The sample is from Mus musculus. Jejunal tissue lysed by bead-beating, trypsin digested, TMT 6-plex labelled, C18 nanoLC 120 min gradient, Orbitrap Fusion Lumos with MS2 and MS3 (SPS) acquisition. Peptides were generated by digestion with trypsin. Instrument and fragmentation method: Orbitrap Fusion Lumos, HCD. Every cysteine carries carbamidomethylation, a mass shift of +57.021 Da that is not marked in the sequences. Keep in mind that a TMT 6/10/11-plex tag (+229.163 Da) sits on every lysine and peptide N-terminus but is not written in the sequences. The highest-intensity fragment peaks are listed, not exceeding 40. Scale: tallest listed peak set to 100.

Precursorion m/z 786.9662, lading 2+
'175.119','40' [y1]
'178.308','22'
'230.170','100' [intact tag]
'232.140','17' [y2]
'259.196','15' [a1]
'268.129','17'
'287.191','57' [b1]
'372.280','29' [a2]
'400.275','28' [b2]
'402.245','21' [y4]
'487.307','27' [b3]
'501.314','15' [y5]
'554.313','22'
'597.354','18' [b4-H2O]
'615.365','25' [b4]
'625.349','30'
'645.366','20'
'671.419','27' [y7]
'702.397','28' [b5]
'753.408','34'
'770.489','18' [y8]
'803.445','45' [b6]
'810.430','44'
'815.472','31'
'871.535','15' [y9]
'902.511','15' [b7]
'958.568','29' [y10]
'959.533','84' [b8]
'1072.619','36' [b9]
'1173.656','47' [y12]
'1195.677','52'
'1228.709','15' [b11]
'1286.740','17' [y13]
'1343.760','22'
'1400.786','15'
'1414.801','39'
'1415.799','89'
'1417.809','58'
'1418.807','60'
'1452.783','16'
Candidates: {"GLSQSTVGIVGLGR": 0.99}
Modified residues: only the fixed ones; Cleavages seen: 13 of 13; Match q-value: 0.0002; From protein: Glyoxylate reductase/hydroxypyruvate reductase (Grhpr, Q91Z53); Location: 150-163; Stretches of unproven order: none